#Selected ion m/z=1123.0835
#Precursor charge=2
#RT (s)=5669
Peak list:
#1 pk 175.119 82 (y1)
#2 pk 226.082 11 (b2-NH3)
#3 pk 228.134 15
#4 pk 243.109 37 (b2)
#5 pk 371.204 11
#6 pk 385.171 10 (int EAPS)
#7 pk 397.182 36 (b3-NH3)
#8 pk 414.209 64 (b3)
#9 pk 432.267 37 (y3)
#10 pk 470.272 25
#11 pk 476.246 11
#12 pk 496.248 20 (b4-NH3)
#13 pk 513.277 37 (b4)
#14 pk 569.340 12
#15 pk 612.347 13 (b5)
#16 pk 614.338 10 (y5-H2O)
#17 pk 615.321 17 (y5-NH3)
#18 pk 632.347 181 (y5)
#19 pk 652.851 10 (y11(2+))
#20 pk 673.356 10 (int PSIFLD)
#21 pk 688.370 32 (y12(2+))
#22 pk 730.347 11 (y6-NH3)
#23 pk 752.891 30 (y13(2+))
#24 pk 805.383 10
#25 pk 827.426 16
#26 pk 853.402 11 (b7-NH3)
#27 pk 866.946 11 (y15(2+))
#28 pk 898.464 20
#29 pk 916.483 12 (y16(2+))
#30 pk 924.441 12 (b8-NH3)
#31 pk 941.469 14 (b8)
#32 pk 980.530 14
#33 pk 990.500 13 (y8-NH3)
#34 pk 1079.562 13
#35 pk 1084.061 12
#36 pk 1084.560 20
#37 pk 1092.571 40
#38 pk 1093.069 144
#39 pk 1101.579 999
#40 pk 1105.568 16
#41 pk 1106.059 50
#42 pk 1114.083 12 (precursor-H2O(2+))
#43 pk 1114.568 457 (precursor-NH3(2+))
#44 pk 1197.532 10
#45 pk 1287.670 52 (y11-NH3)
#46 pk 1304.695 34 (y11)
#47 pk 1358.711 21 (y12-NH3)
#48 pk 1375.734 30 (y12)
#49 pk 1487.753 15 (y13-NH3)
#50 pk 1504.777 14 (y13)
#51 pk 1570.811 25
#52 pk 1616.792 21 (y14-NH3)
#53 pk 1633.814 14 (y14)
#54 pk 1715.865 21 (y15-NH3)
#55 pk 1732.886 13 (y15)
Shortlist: {"NQK[Carbamyl]VVEEAPSIFLDAETRR": "probable"}
PTMs: carbamylation on K3; Formula: C96H157N29O33; Error: +1.2 ppm; Matched intensity: 49%; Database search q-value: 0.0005; Protein: Propionyl-CoA carboxylase alpha chain, mitochondrial (PCCA, P05165); Taxon: Homo sapiens; Order not shown by the fragments: N1-Q2, P9-D14, A15-E16, T17-R18

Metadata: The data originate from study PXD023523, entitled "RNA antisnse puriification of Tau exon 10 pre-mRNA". The sample was taken from Homo sapiens. Digested with trypsin. MS/MS on Q Exactive HF, fragmentation by HCD.